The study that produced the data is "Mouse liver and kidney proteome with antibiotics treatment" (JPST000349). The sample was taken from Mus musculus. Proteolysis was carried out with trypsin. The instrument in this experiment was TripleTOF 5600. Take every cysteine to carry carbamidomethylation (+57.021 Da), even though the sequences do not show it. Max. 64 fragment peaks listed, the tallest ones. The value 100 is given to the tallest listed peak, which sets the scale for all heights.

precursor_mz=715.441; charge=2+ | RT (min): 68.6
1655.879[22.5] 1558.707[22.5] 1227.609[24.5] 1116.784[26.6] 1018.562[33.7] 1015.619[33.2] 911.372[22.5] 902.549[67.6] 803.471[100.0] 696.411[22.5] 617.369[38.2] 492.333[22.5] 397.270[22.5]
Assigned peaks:
- y_5, 617.369
- y_7, 803.471
- y_8, 902.549
- y_9, 1015.619
What it could be:
1. ISITLVSVPFVVR 90%
Modified residues: none; Elemental formula: C68H116N16O17; Calculated monoisotopic mass: 1428.8704 Da; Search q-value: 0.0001; Protein: Protein FAM210B, mitochondrial (Fam210b, Q9D8B6); Protein positions: 163-175; Species: Mus musculus; Observed mass: 1428.867 Da